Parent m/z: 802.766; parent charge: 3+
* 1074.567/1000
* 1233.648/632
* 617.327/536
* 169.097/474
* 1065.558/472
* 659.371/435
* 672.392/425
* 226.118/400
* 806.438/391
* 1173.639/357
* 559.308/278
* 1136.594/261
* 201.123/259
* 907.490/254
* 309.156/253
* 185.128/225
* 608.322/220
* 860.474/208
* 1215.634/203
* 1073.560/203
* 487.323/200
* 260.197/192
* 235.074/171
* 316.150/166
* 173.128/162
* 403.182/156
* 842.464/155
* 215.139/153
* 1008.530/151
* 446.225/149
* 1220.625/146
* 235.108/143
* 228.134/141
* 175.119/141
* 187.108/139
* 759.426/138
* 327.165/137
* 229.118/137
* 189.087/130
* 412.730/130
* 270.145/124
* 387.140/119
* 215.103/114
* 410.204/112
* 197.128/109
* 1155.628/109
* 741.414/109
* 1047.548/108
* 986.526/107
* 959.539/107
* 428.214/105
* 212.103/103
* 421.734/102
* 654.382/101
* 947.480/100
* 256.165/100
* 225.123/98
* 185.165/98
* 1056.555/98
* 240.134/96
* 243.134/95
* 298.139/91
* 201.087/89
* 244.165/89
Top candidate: KTTDLLSTVDVPAGTTFGDNLLK - 0.99
Mods: none
Molecular formula: C106H176N26O37
Theoretical neutral mass: 2405.2690 Da
Observed mass: 2405.276 Da
Residues whose order the peaks leave open: K1-D4, G18-D19, N20-L21, L22-K23
Ion assignments: b10 at 1074.57, y12 at 1233.65, y12^2+ at 617.33, int(PA) at 169.10, y10 at 1065.56, y6 at 659.37, b6 at 672.39, int(PAG) at 226.12, y7 at 806.44, b11 at 1173.64, b5 at 559.31, y11 at 1136.59, int(LS) at 201.12, y8 at 907.49, y12-H2O^2+ at 608.32, b8 at 860.47, y12-H2O at 1215.63, y4 at 487.32, y2 at 260.20, int(TVD) at 316.15, int(LS-CO) at 173.13, int(STVD) at 403.18, b8-H2O at 842.46, y9 at 1008.53, b4 at 446.23, int(NL) at 228.13, b7 at 759.43, int(PAGT) at 327.17, int(DL) at 229.12, int(ST) at 189.09, b4-NH3^2+ at 215.10, int(VP) at 197.13, b11-H2O at 1155.63, b7-H2O at 741.41, y10-H2O at 1047.55, b9 at 959.54, b4-H2O at 428.21, b8-H2O^2+ at 421.73, b6-H2O at 654.38, b10-H2O at 1056.56, int(TVD-H2O) at 298.14, y4^2+ at 244.17

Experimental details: The protease used was trypsin. The measurements used Q Exactive as the mass spectrometer and HCD for fragmentation.